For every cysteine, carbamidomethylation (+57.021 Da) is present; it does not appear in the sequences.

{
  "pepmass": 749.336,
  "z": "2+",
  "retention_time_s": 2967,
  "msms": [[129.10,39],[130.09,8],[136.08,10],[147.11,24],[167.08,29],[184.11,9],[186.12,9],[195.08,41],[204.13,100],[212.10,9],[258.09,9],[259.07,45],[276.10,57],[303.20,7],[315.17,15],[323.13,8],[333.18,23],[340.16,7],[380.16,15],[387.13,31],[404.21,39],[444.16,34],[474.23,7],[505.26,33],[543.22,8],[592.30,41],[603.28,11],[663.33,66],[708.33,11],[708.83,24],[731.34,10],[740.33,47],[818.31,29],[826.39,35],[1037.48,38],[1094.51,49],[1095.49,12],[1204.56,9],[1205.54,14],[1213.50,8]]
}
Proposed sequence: QM[Oxidation]QGPNYASTAEGK
Certainty: firm, 99%
Modifications: oxidation on M2
Elemental formula: C61H96N18O24S
Theoretical neutral mass: 1496.6566 Da
Intensity explained: 81%
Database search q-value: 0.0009
Precursor neutral mass: 1496.657 Da
Cleavage: one end was not made by the enzyme
Order not shown by the fragments: Q1-M2, P5-N6
Peak labels: y1-H2O at 129.10, y1-NH3 at 130.09, immonium Y at 136.08, y1 at 147.11, y2-H2O at 186.12, y2 at 204.13, b2-CH4SO at 212.10, b2-H2O at 258.09, b2-NH3 at 259.07, b2 at 276.10, y3-H2O at 315.17, y3 at 333.18, b3-NH3 at 387.13, y4 at 404.21, b4-NH3 at 444.16, y5 at 505.26, y6 at 592.30, y12-NH3^2 at 603.28, y7 at 663.33, precursor-H2O^2 at 740.33, b7-NH3 at 818.31, y8 at 826.39, y10 at 1037.48, y11 at 1094.51, y12-H2O at 1204.56, y12-NH3 at 1205.54

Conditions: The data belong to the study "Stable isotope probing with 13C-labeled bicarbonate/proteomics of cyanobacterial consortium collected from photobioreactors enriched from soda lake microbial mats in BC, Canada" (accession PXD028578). Recorded for this sample: organism: cyanobacterial consortium (Candidatus Phormidium alkaliphilum with heterotrophic bacteria); material: cell pellet; treatment: 13C-bicarbonate (2% 13C); setting: stirred photobioreactor, 16:8 h light:dark. Proteins were subjected to digestion with trypsin. The fragmentation method was HCD, and the measurements were made on Q Exactive.